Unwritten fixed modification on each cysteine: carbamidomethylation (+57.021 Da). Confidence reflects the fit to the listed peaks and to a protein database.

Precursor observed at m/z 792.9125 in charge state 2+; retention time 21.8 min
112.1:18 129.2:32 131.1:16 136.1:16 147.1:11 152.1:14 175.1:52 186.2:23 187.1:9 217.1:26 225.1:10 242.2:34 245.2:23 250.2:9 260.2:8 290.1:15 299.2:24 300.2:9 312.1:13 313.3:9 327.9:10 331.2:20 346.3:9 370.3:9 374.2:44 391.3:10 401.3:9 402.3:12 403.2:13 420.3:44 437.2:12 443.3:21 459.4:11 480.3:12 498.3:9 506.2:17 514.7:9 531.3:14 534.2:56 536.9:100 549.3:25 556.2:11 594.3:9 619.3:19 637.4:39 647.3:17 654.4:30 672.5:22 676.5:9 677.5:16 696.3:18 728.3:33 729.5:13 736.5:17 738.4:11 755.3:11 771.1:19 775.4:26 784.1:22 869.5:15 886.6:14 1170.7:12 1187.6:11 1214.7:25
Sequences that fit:
1) LQGVDSVMTPPERR, probability 99%
PTMs: none
Elemental formula: C66H113N21O22S
Precursor mass error: +0.9 ppm
Intensity explained: 33%
Bond coverage: 10 of 13
Organism: Escherichia coli
Measured neutral mass: 1583.810 Da
Order not fixed by the main ion series: S6-V7, P10-E12
Peak labels: 175.1 (y1), 225.1 (b2-17), 242.2 (b2), 299.2 (b3), 331.2 (y2), 370.3 (a4), 443.3 (y3-17), 536.9 (y9^2+), 594.3 (y10^2+), 654.4 (y5), 672.5 (y12^2+), 736.5 (y13^2+), 755.3 (y6), 784.1 (prec-18^2+), 869.5 (y7-17), 886.6 (y7), 1187.6 (y10)

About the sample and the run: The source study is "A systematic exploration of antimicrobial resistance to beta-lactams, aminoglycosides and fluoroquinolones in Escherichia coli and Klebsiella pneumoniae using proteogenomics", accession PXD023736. Sample: Escherichia coli. Sample details: material: cell pellet; medium: Mueller-Hinton II broth; time: overnight culture. Digested with trypsin. Fragmentation: HCD; instrument: Orbitrap Fusion Lumos. Fragments were measured at unit resolution, so match them within 0.5 m/z.